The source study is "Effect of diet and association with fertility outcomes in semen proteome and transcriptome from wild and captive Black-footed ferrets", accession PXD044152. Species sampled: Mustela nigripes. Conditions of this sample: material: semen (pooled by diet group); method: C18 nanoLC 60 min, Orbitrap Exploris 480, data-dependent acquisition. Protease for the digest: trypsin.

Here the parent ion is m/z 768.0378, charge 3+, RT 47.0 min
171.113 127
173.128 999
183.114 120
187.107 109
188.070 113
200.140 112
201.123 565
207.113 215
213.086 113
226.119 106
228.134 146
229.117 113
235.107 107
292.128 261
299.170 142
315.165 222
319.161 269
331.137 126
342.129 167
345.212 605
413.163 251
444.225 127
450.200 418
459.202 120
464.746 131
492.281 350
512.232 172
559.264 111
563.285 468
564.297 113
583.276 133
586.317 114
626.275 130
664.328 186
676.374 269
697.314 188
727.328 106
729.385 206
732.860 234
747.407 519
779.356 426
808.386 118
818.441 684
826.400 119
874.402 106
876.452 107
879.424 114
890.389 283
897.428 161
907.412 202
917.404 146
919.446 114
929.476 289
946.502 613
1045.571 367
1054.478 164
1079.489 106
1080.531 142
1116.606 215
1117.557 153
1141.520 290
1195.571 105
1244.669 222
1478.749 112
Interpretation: VSGWLQTEFLSFQDGDFPTK (good)
Molecular formula: C107H152N24O33
Measured neutral mass: 2301.092 Da
Order not shown by the fragments: V1-S2, G3-L10, G15-D16, P18-K20
Matched peaks: 187.107 (b2), 226.119 (b3-H2O), 345.212 (y3), 492.281 (y4), 664.328 (y6), 779.356 (y7), 890.389 (y8-NH3), 907.412 (y8), 1054.478 (y9), 1141.520 (y10)